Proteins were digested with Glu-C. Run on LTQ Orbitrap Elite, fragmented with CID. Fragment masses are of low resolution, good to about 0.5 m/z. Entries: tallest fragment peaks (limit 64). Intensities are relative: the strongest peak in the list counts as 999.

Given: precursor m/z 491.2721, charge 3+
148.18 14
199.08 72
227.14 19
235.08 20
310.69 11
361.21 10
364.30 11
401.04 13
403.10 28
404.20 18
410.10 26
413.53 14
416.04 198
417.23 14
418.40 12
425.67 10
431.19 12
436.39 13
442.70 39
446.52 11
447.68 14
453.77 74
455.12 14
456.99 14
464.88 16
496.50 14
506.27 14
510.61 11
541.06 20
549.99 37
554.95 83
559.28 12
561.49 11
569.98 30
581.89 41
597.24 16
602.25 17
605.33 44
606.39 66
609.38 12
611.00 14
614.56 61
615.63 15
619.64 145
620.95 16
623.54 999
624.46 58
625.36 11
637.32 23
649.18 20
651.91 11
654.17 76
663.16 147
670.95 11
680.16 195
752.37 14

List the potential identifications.
- LLHRVTDRFVSE (firm)

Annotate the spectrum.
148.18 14 n/a
199.08 72 a2
227.14 19 n/a
235.08 20 y2
310.69 11 n/a
361.21 10 n/a
364.30 11 n/a
401.04 13 n/a
403.10 28 n/a
404.20 18 n/a
410.10 26 n/a
413.53 14 n/a
416.04 198 y10^3+
417.23 14 n/a
418.40 12 n/a
425.67 10 n/a
431.19 12 n/a
436.39 13 n/a
442.70 39 n/a
446.52 11 n/a
447.68 14 n/a
453.77 74 y11^3+
455.12 14 n/a
456.99 14 n/a
464.88 16 n/a
496.50 14 n/a
506.27 14 n/a
510.61 11 n/a
541.06 20 n/a
549.99 37 n/a
554.95 83 y9^2+
559.28 12 n/a
561.49 11 n/a
569.98 30 b9^2+
581.89 41 n/a
597.24 16 n/a
602.25 17 n/a
605.33 44 n/a
606.39 66 n/a
609.38 12 n/a
611.00 14 n/a
614.56 61 n/a
615.63 15 n/a
619.64 145 b10^2+
620.95 16 n/a
623.54 999 y10^2+
624.46 58 n/a
625.36 11 n/a
637.32 23 y5
649.18 20 n/a
651.91 11 n/a
654.17 76 n/a
663.16 147 b11^2+
670.95 11 n/a
680.16 195 y11^2+
752.37 14 n/a